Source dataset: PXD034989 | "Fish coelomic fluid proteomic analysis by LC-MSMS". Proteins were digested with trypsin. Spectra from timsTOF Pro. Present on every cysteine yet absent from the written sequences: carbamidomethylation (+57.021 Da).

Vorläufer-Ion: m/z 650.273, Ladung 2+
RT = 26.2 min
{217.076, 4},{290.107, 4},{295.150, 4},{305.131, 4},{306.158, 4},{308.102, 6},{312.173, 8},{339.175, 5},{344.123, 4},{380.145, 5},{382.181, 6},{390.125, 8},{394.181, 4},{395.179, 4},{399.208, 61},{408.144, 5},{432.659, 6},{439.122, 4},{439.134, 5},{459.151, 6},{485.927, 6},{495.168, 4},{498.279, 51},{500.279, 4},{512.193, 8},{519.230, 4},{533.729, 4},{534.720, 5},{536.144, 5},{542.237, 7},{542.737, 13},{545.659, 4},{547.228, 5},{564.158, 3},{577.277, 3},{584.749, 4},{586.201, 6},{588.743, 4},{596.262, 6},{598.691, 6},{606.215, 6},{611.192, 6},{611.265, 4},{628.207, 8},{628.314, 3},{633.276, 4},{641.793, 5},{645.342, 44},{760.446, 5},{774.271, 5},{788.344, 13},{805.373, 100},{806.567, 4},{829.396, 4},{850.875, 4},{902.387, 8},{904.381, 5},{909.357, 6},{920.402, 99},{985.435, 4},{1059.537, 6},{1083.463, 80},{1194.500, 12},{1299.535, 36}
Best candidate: SEYDCFVSHR (secure)
Modifications: only the fixed ones
Chemical formula: C55H78N16O19S
Theoretical neutral mass: 1298.5350 Da
Backbone bonds with an ion: 7 of 9
Stretches of unproven order: S1-E2, H9-R10
What each peak is:
312.173  y2 +HR
399.208  y3 +S
498.279  y4 +V
645.342  y5 +F
805.373  y6 +C
920.402  y7 +D
1083.463  y8 +Y
542.237  y8 2+
380.145  b3 +SEY
495.168  b4 +D
295.150  y2-NH3
382.181  y3-NH3
628.314  y5-NH3
788.344  y6-NH3
394.181  y6-H2O 2+
902.387  y7-H2O
533.729  y8-NH3 2+
1194.500  y9-H2O
1299.535  p
308.102  CF internal